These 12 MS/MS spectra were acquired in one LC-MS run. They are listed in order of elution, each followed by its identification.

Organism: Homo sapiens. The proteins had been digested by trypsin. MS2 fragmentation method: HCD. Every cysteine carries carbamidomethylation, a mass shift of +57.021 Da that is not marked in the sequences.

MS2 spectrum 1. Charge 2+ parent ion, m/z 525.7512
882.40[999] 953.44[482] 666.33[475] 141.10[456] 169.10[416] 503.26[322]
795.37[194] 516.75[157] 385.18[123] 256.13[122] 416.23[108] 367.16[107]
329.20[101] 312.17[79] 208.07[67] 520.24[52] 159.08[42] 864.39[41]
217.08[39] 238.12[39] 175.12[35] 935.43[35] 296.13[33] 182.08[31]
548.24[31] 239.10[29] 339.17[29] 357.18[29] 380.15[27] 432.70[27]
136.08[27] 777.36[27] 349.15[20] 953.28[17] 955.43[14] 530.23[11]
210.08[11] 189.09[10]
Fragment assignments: 136.08 (imm. Y) | 141.10 (a2+) | 159.08 (int(AS)) | 169.10 (b2+) | 175.12 (y1+) | 189.09 (int(SE-CO)) | 217.08 (int(SE)) | 238.12 (b3-H2O+) | 256.13 (b3+) | 312.17 (y3-NH3+) | 329.20 (y3+) | 357.18 (a4+) | 367.16 (b4-H2O+) | 380.15 (int(SEY)) | 385.18 (b4+) | 416.23 (y4+) | 432.70 (y8-H2O++) | 503.26 (y5+) | 516.75 (parent-H2O++) | 520.24 (a5+) | 530.23 (b5-H2O+) | 548.24 (b5+) | 666.33 (y6+) | 777.36 (y7-H2O+) | 795.37 (y7+) | 864.39 (y8-H2O+) | 882.40 (y8+) | 935.43 (y9-H2O+) | 953.44 (y9+)
Best match: PASEYSSPGR (99%)
Explained intensity: 95%
Precursor neutral mass: 1049.488 Da

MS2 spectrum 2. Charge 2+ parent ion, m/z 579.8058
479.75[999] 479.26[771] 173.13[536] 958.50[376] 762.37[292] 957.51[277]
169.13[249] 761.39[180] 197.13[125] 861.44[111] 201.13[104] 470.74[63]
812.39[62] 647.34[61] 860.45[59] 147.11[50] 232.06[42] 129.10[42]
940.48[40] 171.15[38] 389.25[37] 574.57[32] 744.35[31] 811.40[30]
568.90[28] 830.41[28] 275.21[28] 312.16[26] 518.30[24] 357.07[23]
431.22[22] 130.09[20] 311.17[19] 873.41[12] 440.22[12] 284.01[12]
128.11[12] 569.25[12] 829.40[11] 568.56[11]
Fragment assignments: 129.10 (y1-H2O+) | 130.09 (y1-NH3+) | 147.11 (y1+) | 169.13 (int(PV-CO)) | 173.13 (a2+) | 197.13 (int(PV)) | 201.13 (b2+) | 275.21 (y2+) | 312.16 (int(PVN(+0.98))) | 389.25 (y3+) | 431.22 (y7++) | 470.74 (y8-H2O++) | 479.75 (y8++) | 518.30 (y4+) | 647.34 (y5+) | 744.35 (y6-H2O+) | 762.37 (y6+) | 861.44 (y7+) | 940.48 (y8-H2O+) | 958.50 (y8+)
Best match: SIPVN(+0.98)EENKK (90%)
Explained intensity: 66%
Precursor neutral mass: 1157.597 Da

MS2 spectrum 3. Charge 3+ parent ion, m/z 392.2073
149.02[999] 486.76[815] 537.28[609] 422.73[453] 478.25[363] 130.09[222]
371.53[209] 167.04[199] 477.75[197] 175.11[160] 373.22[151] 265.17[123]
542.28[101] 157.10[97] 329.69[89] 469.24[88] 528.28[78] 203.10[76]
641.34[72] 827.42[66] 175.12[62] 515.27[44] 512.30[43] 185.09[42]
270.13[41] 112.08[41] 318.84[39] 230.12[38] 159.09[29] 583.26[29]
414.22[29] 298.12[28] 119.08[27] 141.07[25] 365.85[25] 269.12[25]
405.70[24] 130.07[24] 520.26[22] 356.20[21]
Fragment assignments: 159.09 (imm. W) | 175.11 (a2+) | 175.12 (y1+) | 185.09 (b2-H2O+) | 203.10 (b2+) | 230.12 (int(TQ)) | 265.17 (y4++) | 329.69 (y5++) | 356.20 (y3-NH3+) | 373.22 (y3+) | 414.22 (y6-NH3++) | 422.73 (y6++) | 477.75 (y7-H2O++) | 478.25 (y7-NH3++) | 486.76 (y7++) | 512.30 (y4-NH3+) | 528.28 (y8-H2O++) | 537.28 (y8++) | 641.34 (y5-NH3+) | 827.42 (y6-NH3+)
Best match: TTQWERPTR (99%)
Explained intensity: 60%
Precursor neutral mass: 1173.600 Da

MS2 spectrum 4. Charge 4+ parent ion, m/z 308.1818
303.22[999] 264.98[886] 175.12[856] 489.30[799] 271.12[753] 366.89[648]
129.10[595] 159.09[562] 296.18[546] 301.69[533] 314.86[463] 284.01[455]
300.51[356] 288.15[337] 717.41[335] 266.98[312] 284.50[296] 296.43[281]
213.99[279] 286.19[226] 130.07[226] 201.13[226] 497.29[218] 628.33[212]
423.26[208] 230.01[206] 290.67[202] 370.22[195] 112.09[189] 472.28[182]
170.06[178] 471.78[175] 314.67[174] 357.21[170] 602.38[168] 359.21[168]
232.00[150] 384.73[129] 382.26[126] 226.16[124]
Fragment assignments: 112.09 (imm. R-NH3) | 159.09 (imm. W) | 175.12 (y1+) | 226.16 (int(PK)) | 271.12 (b2-NH3+) | 286.19 (y2-NH3+) | 288.15 (b2+) | 301.69 (y4++) | 303.22 (y2+) | 314.67 (b5++) | 314.86 (y7+++) | 357.21 (a3+) | 359.21 (y5++) | 366.89 (y8+++) | 382.26 (int(RPK)) | 423.26 (y6++) | 471.78 (y7++) | 472.28 (y7++ M+1) | 489.30 (y3+) | 497.29 (int(RPKD)) | 602.38 (y4+) | 628.33 (b5+) | 717.41 (y5+)
Best match: MRPKDLWKR (99%)
Explained intensity: 61%
Precursor neutral mass: 1228.698 Da

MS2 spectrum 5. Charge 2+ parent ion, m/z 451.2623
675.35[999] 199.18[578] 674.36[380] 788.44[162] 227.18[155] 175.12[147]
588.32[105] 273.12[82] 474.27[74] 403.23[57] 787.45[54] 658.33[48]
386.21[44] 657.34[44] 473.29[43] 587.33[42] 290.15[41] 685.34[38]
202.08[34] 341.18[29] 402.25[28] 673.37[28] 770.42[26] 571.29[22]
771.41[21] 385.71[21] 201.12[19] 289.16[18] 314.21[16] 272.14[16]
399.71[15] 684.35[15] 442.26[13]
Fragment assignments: 175.12 (y1+) | 199.18 (a2+) | 201.12 (int(LS)) | 202.08 (int(SN)) | 227.18 (b2+) | 272.14 (y2-H2O+) | 273.12 (y2-NH3+) | 290.15 (y2+) | 314.21 (b3+) | 385.71 (y7-H2O++) | 386.21 (y3-NH3+) | 403.23 (y3+) | 442.26 (parent-H2O++) | 474.27 (y4+) | 571.29 (y5-NH3+) | 588.32 (y5+) | 657.34 (y6-H2O+) | 658.33 (y6-NH3+) | 675.35 (y6+) | 770.42 (y7-H2O+) | 771.41 (y7-NH3+) | 788.44 (y7+)
Best match: LLSNAIN(+0.98)R (98%)
Explained intensity: 80%
Precursor neutral mass: 900.510 Da

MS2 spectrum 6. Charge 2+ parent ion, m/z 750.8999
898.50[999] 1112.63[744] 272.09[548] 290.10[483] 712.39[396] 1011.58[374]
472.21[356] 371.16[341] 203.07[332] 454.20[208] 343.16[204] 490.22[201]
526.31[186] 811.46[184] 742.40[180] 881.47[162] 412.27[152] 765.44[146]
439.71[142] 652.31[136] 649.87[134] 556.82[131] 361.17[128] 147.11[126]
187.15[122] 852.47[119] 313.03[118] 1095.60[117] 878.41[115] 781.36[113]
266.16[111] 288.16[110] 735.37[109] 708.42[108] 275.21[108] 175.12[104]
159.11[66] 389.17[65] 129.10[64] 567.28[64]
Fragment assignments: 129.10 (y1-H2O+) | 147.11 (y1+) | 203.07 (b2+) | 266.16 (int(HK)) | 272.09 (b3-H2O+) | 275.21 (y2+) | 288.16 (int(SVT)) | 290.10 (b3+) | 361.17 (a4+) | 371.16 (b4-H2O+) | 389.17 (b4+) | 412.27 (y3+) | 472.21 (b5-H2O+) | 490.22 (b5+) | 526.31 (y4+) | 556.82 (y9++) | 649.87 (y11++) | 712.39 (y5+) | 811.46 (y6+) | 881.47 (y7-NH3+) | 898.50 (y7+) | 1011.58 (y8+) | 1095.60 (y9-NH3+) | 1112.63 (y9+)
Best match: SDSVTISVWNHKK (99%)
Explained intensity: 76%
Precursor neutral mass: 1499.785 Da

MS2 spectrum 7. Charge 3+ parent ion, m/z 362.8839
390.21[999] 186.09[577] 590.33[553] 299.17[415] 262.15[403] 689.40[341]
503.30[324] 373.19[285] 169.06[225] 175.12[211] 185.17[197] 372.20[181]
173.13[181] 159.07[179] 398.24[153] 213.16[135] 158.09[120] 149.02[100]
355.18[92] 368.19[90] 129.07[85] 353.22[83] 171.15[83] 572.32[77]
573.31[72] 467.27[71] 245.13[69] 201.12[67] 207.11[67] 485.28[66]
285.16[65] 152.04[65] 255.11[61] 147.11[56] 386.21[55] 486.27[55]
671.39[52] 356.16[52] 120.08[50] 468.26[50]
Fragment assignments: 158.09 (a2+) | 169.06 (b2-NH3+) | 173.13 (int(SL-CO)) | 175.12 (y1+) | 185.17 (int(IV-CO)) | 186.09 (b2+) | 201.12 (int(SL)) | 213.16 (int(IV)) | 245.13 (y2-NH3+) | 262.15 (y2+) | 299.17 (b3+) | 372.20 (y3-H2O+) | 373.19 (y3-NH3+) | 390.21 (y3+) | 398.24 (b4+) | 486.27 (y4-NH3+) | 503.30 (y4+) | 572.32 (y5-H2O+) | 590.33 (y5+) | 671.39 (y6-H2O+) | 689.40 (y6+)
Best match: GQIVVSLQSR (99%)
Explained intensity: 80%
Precursor neutral mass: 1085.630 Da

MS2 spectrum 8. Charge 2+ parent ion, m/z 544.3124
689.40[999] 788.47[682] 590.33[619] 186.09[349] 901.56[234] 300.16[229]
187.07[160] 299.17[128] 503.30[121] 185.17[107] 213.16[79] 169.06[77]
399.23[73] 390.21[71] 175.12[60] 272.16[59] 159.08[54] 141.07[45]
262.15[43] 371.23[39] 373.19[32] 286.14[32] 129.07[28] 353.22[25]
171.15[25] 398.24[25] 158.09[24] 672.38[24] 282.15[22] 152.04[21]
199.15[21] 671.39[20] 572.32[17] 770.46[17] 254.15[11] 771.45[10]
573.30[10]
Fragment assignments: 158.09 (y1-NH3+) | 159.08 (a2+) | 169.06 (b2-H2O+) | 171.15 (int(VV-CO)) | 175.12 (y1+) | 185.17 (int(IV-CO)) | 187.07 (b2+) | 199.15 (int(VV)) | 213.16 (int(IV)) | 262.15 (y2+) | 272.16 (a3+) | 282.15 (b3-H2O+) | 300.16 (b3+) | 371.23 (a4+) | 373.19 (y3-NH3+) | 390.21 (y3+) | 399.23 (b4+) | 503.30 (y4+) | 572.32 (y5-H2O+) | 573.30 (y5-NH3+) | 590.33 (y5+) | 671.39 (y6-H2O+) | 672.38 (y6-NH3+) | 689.40 (y6+) | 770.46 (y7-H2O+) | 771.45 (y7-NH3+) | 788.47 (y7+) | 901.56 (y8+)
Best match: GQ(+0.98)IVVSLQSR (98%)
Explained intensity: 86%
Precursor neutral mass: 1086.610 Da

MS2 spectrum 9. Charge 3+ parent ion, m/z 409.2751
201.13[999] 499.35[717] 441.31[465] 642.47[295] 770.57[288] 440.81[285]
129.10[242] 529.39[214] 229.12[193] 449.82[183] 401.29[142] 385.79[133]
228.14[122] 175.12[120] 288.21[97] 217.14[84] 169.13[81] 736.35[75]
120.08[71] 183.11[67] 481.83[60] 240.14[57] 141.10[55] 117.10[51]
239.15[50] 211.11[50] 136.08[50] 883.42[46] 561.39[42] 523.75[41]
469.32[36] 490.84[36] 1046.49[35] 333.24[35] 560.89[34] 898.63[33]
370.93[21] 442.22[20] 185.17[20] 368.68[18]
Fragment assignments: 175.12 (y1+) | 201.13 (a2+) | 211.11 (b2-H2O+) | 228.14 (int(VQ)) | 229.12 (b2+) | 288.21 (y2+) | 333.24 (y8+++) | 370.93 (y9+++) | 385.79 (y6++) | 401.29 (y3+) | 441.31 (y7-NH3++) | 449.82 (y7++) | 469.32 (int(LVQK)) | 490.84 (y8-NH3++) | 499.35 (y8++) | 529.39 (y4+) | 642.47 (y5+) | 770.57 (y6+) | 898.63 (y7+)
Best match: DLVQKLKILR (99%)
Explained intensity: 74%
Precursor neutral mass: 1224.803 Da

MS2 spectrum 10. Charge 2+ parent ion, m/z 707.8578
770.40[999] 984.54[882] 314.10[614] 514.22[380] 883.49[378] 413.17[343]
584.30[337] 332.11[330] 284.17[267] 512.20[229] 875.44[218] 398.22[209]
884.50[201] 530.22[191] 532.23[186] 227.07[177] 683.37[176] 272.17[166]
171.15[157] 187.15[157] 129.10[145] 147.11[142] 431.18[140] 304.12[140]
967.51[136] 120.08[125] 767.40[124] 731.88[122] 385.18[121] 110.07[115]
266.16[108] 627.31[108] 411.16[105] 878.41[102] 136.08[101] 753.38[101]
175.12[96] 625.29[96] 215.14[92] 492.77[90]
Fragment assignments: 110.07 (imm. H) | 129.10 (y1-H2O+) | 147.11 (y1+) | 187.15 (int(TI-CO)) | 215.14 (int(TI)) | 227.07 (b2-H2O+) | 266.16 (y2-H2O+) | 284.17 (y2+) | 304.12 (a3+) | 314.10 (b3-H2O+) | 332.11 (b3+) | 398.22 (y3+) | 413.17 (b4-H2O+) | 431.18 (b4+) | 492.77 (y8++) | 514.22 (b5-H2O+) | 532.23 (b5+) | 584.30 (y4+) | 627.31 (b6-H2O+) | 683.37 (y5+) | 770.40 (y6+) | 883.49 (y7+) | 967.51 (y8-NH3+) | 984.54 (y8+)
Best match: (+42.01)-SDSVTISVWNHK (99%)
Explained intensity: 75%
Precursor neutral mass: 1413.701 Da

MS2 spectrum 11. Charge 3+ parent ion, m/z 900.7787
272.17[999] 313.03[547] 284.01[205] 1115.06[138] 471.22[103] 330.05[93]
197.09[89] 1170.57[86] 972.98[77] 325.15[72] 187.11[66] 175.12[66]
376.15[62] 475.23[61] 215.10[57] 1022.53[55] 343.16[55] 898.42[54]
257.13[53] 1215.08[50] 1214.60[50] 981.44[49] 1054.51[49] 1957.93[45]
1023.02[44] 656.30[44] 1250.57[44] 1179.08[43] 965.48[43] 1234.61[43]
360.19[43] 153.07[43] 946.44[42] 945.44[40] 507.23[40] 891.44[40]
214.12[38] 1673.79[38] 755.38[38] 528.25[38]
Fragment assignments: 175.12 (y1+) | 187.11 (int(VS)) | 272.17 (y2+) | 507.23 (y4-NH3+) | 891.44 (y15++) | 898.42 (y7+) | 972.98 (y16++) | 1022.53 (y17++) | 1054.51 (y9+) | 1115.06 (y19++) | 1170.57 (y20-NH3++) | 1179.08 (y20++) | 1215.08 (b21++)
Best match: (+42.01)-TTVQGQVYFLHTQTGVSTWHDPR (90%)
Explained intensity: 46%
Precursor neutral mass: 2699.314 Da

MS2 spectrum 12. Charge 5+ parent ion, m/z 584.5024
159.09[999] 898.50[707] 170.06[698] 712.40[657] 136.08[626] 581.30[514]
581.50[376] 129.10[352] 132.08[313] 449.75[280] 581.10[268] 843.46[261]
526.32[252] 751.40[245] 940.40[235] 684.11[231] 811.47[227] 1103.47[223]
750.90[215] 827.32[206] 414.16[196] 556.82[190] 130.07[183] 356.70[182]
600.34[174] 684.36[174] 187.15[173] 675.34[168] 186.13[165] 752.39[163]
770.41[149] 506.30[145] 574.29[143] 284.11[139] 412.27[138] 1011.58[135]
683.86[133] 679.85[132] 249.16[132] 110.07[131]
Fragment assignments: 110.07 (imm. H) | 129.10 (y1-H2O+) | 136.08 (imm. Y) | 159.09 (imm. W) | 186.13 (int(GK)) | 284.11 (b2-NH3+) | 356.70 (y5++) | 412.27 (y3+) | 414.16 (b6-NH3++) | 449.75 (y7++) | 506.30 (y8++) | 526.32 (y4+) | 556.82 (y9++) | 581.10 (parent-NH3^5) | 581.30 (parent-NH3^5 M+1) | 581.50 (parent-NH3^5 M+2) | 600.34 (y16+++) | 712.40 (y5+) | 750.90 (y13++) | 751.40 (y13++ M+1) | 827.32 (b6-NH3+) | 843.46 (y15++) | 898.50 (y7+) | 940.40 (b7-NH3+) | 1011.58 (y8+) | 1103.47 (b8-NH3+)
Best match: WNQHYDLYIGKSDSVTISVWNHKK (90%)
Explained intensity: 73%
Precursor neutral mass: 2917.476 Da